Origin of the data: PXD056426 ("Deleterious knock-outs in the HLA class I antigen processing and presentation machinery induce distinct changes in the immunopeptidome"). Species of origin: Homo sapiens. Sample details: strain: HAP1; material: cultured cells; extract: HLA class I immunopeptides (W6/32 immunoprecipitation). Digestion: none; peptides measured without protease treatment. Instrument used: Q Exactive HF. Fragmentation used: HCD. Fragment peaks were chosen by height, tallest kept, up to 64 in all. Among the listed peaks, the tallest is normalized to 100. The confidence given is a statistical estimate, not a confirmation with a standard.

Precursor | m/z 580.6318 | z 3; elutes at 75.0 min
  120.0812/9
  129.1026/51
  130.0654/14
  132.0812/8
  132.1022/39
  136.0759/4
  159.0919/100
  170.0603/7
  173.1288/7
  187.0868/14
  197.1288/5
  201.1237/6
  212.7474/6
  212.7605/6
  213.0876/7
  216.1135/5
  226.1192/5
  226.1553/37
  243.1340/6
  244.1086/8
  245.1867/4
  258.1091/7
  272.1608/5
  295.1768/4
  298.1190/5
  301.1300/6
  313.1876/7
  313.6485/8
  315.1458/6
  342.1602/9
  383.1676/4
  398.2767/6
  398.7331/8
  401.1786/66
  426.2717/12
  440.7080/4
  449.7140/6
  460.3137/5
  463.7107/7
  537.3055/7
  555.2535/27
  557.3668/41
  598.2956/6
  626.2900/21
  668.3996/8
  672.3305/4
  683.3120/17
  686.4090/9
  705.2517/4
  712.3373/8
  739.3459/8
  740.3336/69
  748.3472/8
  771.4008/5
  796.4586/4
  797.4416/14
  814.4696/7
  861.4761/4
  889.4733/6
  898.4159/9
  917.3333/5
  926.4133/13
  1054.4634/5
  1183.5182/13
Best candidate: REDPGAGGWQEPKSLL
Confidence in the match: 0.99
Modifications: none | Calculated mass: 1738.8638 Da | Precursor error: +5.6 ppm | Measured neutral mass: 1738.874 Da
Annotated peaks: 132.1022 y1; 245.1867 y2; 460.3137 y4; 557.3668 y5; 686.4090 y6; 814.4696 y7; 401.1786 b3; 555.2535 b5; 626.2900 b6; 313.6485 b6(2+); 683.3120 b7; 342.1602 b7(2+); 740.3336 b8; 926.4133 b9; 463.7107 b9(2+); 1054.4634 b10; 1183.5182 b11; 748.3472 b14(2+); 668.3996 y6-H2O; 796.4586 y7-H2O; 797.4416 y7-NH3; 398.7331 y7-H2O(2+); 383.1676 b3-H2O; 739.3459 b14-H2O(2+); 598.2956 a6; 712.3373 a8; 898.4159 a9; 173.1288 int(SL-CO); 201.1237 int(SL); 213.0876 int(DP); 216.1135 int(GW-CO); 226.1192 int(PGA); 226.1553 int(PK); 244.1086 int(GW); 258.1091 int(QE); 295.1768 int(PKS-H2O); 301.1300 int(GGW); 313.1876 int(PKS); 315.1458 int(WQ); 426.2717 int(PKSL); 159.0919 imm. W